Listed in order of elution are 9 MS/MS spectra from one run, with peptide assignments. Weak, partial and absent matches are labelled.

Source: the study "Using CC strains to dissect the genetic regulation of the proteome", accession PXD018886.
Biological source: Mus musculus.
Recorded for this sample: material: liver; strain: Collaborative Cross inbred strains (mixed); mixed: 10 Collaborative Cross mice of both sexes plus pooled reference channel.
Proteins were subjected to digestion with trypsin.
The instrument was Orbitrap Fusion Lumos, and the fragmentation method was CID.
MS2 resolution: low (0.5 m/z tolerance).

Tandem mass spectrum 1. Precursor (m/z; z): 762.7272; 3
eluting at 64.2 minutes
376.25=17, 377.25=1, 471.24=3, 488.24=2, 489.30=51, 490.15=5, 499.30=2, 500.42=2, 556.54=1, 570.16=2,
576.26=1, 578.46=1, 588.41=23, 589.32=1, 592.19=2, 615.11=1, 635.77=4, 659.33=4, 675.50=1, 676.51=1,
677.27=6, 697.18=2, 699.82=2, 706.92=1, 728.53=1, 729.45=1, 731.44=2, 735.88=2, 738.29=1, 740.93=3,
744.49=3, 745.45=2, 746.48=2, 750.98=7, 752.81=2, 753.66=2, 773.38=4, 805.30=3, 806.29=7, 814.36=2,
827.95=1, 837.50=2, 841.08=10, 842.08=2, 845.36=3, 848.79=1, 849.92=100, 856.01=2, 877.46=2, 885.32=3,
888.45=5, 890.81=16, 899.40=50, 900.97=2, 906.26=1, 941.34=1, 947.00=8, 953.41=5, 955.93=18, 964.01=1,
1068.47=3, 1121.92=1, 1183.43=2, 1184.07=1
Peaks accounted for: 376.25 y(1) | 377.25 y(1) 13C | 471.24 y(2)-H2O | 489.30 y(2) | 490.15 y(2) 13C | 588.41 y(3) | 589.32 y(3) 13C | 635.77 b(9)++ | 677.27 b(4) | 740.93 y(11)++ | 773.38 y(5) | 806.29 b(5) | 841.08 b(13)-H2O++ | 849.92 b(13)++ | 888.45 y(6) | 890.81 b(14)-H2O++ or b(14)-NH3++ | 899.40 b(14)++ | 947.00 b(15)-H2O++ | 953.41 b(6) | 955.93 b(15)++ | 1068.47 b(7) | 1183.43 b(8)
First choice: (+229.16)-SFNVEFDDSQDNAVLK(+229.16) (0.99)
Theoretical neutral mass: 2285.1581 Da; Bond coverage: 11 of 15; Cleavage: one end was not made by the enzyme

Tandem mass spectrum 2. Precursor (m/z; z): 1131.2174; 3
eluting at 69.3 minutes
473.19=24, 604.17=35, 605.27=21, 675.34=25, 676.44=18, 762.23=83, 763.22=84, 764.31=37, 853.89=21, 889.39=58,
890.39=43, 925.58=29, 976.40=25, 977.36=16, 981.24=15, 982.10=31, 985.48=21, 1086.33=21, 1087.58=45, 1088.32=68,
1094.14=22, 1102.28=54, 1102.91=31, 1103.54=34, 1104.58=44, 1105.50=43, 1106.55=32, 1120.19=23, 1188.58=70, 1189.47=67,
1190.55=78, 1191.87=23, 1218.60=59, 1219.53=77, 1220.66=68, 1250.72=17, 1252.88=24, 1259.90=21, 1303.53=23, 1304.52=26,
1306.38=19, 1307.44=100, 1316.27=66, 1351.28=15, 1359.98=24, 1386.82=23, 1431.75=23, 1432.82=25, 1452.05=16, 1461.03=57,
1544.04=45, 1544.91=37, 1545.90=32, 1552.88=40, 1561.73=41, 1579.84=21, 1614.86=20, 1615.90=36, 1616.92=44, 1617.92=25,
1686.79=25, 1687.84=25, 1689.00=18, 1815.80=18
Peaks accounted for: 473.19 y(4) | 604.17 y(5) | 675.34 y(6) | 762.23 y(7) | 853.89 y(15)++ | 889.39 b(6) or y(16)++ | 976.40 y(9) or b(7) | 981.24 b(16)++ or y(18)++ | 1087.58 y(20)++ | 1102.28 b(18)++ | 1104.58 b(8) | 1188.58 y(11) | 1218.60 b(9) | 1303.53 y(12) | 1431.75 y(13) | 1432.82 y(13) 13C | 1614.86 b(13)
First choice: (+229.16)-SMLQSLSQNPDLAAQM(+15.99)QN(+0.98)PDTLSAMSNPR (0.45); (+229.16)-SMLQSLSQNPDLAAQM(+15.99)QNPDTLSAMSNPR picked at isotope +1 (0.30); (+229.16)-SMLQSLSQNPDLAAQM(+15.99)QNPDTLSAMSN(+0.98)PR (0.10)
Species: Mus musculus

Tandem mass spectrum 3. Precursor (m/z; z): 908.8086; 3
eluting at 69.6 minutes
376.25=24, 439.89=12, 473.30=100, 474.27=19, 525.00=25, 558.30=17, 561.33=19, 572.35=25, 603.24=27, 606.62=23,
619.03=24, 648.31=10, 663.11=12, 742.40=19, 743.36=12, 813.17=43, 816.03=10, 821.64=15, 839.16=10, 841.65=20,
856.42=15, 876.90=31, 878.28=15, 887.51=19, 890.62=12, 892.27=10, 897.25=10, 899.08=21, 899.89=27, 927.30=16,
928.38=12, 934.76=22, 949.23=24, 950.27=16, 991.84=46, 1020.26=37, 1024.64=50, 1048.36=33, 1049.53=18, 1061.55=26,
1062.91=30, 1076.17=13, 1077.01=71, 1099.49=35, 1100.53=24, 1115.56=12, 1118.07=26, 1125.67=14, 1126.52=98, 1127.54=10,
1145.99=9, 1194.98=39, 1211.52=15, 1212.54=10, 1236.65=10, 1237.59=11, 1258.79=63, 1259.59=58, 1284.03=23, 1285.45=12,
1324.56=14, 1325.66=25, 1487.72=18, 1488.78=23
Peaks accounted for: 376.25 y(1) | 473.30 y(2) | 474.27 y(2) 13C | 572.35 y(3) | 603.24 b(3) | 619.03 y(10)++ | 663.11 b(10)++ | 742.40 y(5) | 743.36 y(5) 13C | 813.17 b(12)++ | 841.65 b(13)++ | 856.42 y(6) | 878.28 b(6) | 899.08 b(14)++ | 991.84 b(16)++ | 1020.26 b(17)++ | 1048.36 b(8) | 1049.53 b(8) 13C | 1061.55 y(18)++ | 1077.01 b(18)++ | 1099.49 y(9) | 1100.53 y(9) 13C | 1126.52 b(19)++ | 1211.52 b(9) | 1212.54 b(9) 13C | 1236.65 y(10) | 1324.56 b(10) | 1487.72 b(11)
First choice: (+229.16)-EEDFAGAVYIYHGDANGIVPK(+229.16) picked at isotope +1 (0.80); (+229.16)-EEDFAGAVYIYHGDAN(+0.98)GIVPK(+229.16) (0.15)
Species: Mus musculus

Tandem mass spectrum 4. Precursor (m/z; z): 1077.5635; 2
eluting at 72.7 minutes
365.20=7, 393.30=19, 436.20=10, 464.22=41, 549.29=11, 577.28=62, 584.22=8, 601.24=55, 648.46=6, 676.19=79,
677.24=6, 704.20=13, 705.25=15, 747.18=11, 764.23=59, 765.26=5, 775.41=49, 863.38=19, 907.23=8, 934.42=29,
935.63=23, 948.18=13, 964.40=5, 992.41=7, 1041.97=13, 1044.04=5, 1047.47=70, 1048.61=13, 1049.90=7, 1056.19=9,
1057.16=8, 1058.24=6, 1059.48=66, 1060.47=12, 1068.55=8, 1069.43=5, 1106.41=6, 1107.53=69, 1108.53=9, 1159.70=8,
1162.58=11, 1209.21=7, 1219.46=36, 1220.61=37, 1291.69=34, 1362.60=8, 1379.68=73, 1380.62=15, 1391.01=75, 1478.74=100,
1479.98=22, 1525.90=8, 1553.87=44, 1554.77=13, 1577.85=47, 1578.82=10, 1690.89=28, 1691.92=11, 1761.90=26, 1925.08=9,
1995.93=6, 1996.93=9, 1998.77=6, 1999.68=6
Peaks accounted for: 365.20 a(1) | 393.30 b(1) | 436.20 a(2) | 464.22 b(2) | 549.29 a(3) | 577.28 b(3) | 584.22 y(6)-NH3 | 601.24 y(6) | 648.46 a(4) | 676.19 b(4) | 677.24 b(4) 13C | 764.23 y(7) | 765.26 y(7) 13C | 775.41 b(5) | 863.38 y(8) | 934.42 y(9) | 964.40 a(7) | 992.41 b(7) | 1047.47 y(10) | 1048.61 y(10) 13C | 1068.55 precursor-H2O++ | 1107.53 b(8) | 1108.53 b(8) 13C | 1162.58 y(11) | 1219.46 y(12) | 1220.61 b(9) | 1291.69 b(10) | 1362.60 y(13)-NH3 | 1379.68 y(13) | 1380.62 y(13) 13C | 1478.74 y(14) | 1525.90 a(12) | 1553.87 b(12) | 1554.77 b(12) 13C | 1577.85 y(15) | 1578.82 y(15) 13C | 1690.89 y(16) | 1691.92 y(16) 13C | 1761.90 y(17)
First choice: (+229.16)-YALVVC(+57.02)GDIAVYPSGNAR (0.99)
Theoretical neutral mass: 2153.1142 Da; Bond coverage: 12 of 17; Species: Mus musculus

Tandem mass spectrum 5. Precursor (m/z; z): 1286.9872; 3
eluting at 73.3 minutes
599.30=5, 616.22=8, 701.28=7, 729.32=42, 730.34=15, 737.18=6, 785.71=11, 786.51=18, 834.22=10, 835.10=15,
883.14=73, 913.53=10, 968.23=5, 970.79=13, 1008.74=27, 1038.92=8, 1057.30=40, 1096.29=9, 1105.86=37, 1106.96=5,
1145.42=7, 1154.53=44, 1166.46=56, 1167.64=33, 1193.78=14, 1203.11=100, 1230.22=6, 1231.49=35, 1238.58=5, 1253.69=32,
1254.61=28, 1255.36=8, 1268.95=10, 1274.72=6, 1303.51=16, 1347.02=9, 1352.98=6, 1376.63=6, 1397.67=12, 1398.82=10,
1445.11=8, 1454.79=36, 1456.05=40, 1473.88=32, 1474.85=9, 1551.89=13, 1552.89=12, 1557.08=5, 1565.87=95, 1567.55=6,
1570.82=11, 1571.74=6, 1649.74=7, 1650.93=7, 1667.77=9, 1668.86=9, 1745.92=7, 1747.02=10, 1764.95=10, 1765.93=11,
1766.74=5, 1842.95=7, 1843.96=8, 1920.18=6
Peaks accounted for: 616.22 b(4) | 729.32 b(5) | 730.34 b(5) 13C | 737.18 y(7) | 883.14 y(18)++ | 913.53 b(7) | 968.23 y(10) | 970.79 b(19)++ | 1008.74 y(21)++ | 1057.30 y(22)++ | 1096.29 b(22)++ | 1105.86 y(23)++ | 1154.53 b(10) or y(24)++ | 1166.46 y(12) | 1167.64 y(12) 13C | 1231.49 y(26)++ | 1253.69 b(11) | 1254.61 b(11) 13C | 1274.72 y(27)++ | 1303.51 y(28)++ | 1347.02 b(27)++ | 1352.98 y(29)++ | 1376.63 y(14) | 1397.67 b(13) | 1398.82 b(13) 13C | 1454.79 b(14) | 1551.89 b(15) | 1552.89 b(15) 13C | 1570.82 y(16) | 1571.74 y(16) 13C | 1649.74 y(17)-H2O | 1650.93 y(17)-H2O 13C | 1667.77 y(17) | 1668.86 y(17) 13C | 1745.92 b(17) | 1764.95 y(18) | 1765.93 y(18) 13C | 1842.95 b(18) | 1843.96 b(18) 13C
First choice: (+229.16)-ELSGLPSGPSVGSGPPPPPPGPPPPPIPTSSGSDDSASR picked at isotope +1 (0.99)
Theoretical neutral mass: 3856.9322 Da; Bond coverage: 20 of 38; Species: Mus musculus

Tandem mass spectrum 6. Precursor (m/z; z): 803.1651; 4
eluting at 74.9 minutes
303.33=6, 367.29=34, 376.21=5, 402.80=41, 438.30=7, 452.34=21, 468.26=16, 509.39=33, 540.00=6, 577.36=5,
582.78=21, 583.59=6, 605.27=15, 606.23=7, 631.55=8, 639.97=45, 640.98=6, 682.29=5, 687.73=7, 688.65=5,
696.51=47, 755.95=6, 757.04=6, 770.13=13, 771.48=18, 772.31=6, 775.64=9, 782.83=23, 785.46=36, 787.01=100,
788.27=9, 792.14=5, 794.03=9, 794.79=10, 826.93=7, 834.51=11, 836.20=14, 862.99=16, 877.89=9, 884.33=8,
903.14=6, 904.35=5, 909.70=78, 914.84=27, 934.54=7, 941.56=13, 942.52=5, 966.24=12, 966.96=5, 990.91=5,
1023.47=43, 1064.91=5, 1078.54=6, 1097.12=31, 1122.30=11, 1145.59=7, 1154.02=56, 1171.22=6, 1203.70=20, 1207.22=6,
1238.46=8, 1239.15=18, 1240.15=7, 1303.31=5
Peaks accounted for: 367.29 b(4)++ | 402.80 b(5)++ | 452.34 b(6)++ | 468.26 b(2) | 509.39 b(7)++ | 540.00 y(10)++ | 577.36 a(3) | 582.78 b(8)++ | 605.27 b(3) | 606.23 b(3) 13C | 639.97 b(9)++ | 696.51 b(10)++ | 770.13 b(11)++ | 771.48 y(14)++ | 775.64 b(18)+++ | 785.46 y(7) | 826.93 y(15)-H2O++ | 834.51 b(12)++ | 836.20 y(15)++ | 862.99 b(13)++ | 909.70 y(16)++ | 914.84 y(24)+++ | 941.56 y(9) | 942.52 y(9) 13C | 966.24 y(17)++ | 1023.47 y(18)++ | 1078.54 y(10) | 1154.02 y(20)++ or b(18)-H2O++ | 1238.46 y(22)++ or y(11)
First choice: (+229.16)-THHQAVNFNIFEGM(+15.99)VC(+57.02)HGVPLVTISR picked at isotope +1 (0.99)
Theoretical neutral mass: 3207.6273 Da; Bond coverage: 16 of 25; Species: Mus musculus

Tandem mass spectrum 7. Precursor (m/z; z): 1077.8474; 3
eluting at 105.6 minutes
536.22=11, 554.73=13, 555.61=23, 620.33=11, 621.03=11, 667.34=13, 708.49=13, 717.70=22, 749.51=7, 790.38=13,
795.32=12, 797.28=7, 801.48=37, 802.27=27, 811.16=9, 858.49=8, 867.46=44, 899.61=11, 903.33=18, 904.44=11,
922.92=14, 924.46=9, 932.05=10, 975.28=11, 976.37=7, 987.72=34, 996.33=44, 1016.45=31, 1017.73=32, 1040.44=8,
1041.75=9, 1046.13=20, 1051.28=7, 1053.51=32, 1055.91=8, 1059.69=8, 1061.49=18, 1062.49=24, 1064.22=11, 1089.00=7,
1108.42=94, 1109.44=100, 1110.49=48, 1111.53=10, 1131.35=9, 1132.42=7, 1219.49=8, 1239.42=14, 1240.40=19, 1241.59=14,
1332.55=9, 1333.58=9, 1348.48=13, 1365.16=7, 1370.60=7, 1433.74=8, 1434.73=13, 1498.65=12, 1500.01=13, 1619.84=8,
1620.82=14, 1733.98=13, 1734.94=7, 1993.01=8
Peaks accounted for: 536.22 y(2) | 554.73 y(7)++ | 620.33 y(8)++ | 667.34 y(3) | 717.70 b(11)++ | 749.51 y(10)++ | 790.38 b(5) | 795.32 y(4) | 811.16 b(12)++ | 858.49 b(13)-H2O++ | 867.46 b(13)++ | 903.33 b(6) | 904.44 b(6) 13C | 922.92 b(14)-H2O++ | 924.46 y(5) | 932.05 b(14)++ | 987.72 b(15)-H2O++ | 996.33 b(15)++ | 1016.45 b(7) | 1062.49 b(16)++ | 1108.42 y(7) | 1131.35 b(8) | 1132.42 b(8) 13C | 1239.42 y(8) | 1348.48 b(21)++ | 1434.73 b(11) | 1620.82 b(12) | 1733.98 b(13) | 1734.94 b(13) 13C
First choice: (+229.16)-GDPQYLLDSN(+0.98)TWIEEMPSEQMC(+57.02)K(+229.16) picked at isotope +1 (0.80); (+229.16)-GDPQ(+0.98)YLLDSNTWIEEMPSEQMC(+57.02)K(+229.16) picked at isotope +1 (0.05)

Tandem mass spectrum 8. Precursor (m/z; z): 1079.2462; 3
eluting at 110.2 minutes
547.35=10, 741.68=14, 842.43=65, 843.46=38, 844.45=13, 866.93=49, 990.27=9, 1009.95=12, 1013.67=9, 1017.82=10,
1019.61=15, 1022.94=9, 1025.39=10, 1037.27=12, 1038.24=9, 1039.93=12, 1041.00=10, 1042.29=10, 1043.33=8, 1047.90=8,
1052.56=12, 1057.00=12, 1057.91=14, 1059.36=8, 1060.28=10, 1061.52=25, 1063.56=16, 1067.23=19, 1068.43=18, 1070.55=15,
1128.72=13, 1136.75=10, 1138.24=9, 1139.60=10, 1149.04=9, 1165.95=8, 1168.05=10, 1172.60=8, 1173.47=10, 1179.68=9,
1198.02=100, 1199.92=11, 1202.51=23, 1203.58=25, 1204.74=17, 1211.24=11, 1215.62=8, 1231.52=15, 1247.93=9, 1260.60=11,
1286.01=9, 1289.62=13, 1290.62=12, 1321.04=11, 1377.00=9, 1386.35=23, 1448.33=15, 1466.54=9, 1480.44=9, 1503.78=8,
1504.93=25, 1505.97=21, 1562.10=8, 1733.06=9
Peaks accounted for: 547.35 y(5) | 842.43 b(6) | 843.46 b(6) 13C | 1149.04 y(21)++ | 1173.47 b(20)++ | 1202.51 y(11) | 1247.93 y(23)++ | 1289.62 y(12) | 1290.62 y(12) 13C | 1503.78 b(12)
First choice: (+229.16)-ALLTITPPPPC(+57.02)LPEESSPSQETLSTALR picked at isotope +1 (0.50); (+229.16)-ALLTITPPPPC(+57.02)LPEESSPSQ(+0.98)ETLSTALR (0.25)

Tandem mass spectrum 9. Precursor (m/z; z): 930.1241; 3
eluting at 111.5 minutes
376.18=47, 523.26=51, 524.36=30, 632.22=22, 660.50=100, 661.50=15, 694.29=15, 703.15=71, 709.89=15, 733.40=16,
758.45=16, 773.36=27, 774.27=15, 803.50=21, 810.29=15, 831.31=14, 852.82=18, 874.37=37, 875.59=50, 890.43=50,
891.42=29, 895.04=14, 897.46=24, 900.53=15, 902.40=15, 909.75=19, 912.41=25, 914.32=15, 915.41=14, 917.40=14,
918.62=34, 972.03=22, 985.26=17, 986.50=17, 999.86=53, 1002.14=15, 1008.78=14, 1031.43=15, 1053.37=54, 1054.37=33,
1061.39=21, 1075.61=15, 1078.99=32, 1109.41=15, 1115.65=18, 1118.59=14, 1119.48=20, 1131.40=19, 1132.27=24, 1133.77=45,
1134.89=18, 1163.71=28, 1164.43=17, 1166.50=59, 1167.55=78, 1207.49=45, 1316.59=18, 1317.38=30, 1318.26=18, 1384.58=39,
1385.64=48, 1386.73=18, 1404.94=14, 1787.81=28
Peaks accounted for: 376.18 y(1) | 523.26 y(2) | 632.22 b(4) | 660.50 y(3) | 661.50 y(3) 13C | 694.29 y(9)-NH3++ or y(9)-H2O++ | 703.15 y(9)++ | 773.36 y(4) | 774.27 y(4) 13C | 874.37 y(5) | 890.43 b(6) | 891.42 b(6) 13C | 1008.78 b(14)++ | 1053.37 b(7) | 1054.37 b(7) 13C | 1078.99 y(14)++ | 1133.77 b(16)++ | 1166.50 b(8) | 1207.49 b(17)++ | 1384.58 b(9)
First choice: (+229.16)-GETDEEYLW(+31.99)C(+57.02)IEQTLHFK(+229.16) (0.90)
Theoretical neutral mass: 2787.3467 Da; Bond coverage: 10 of 17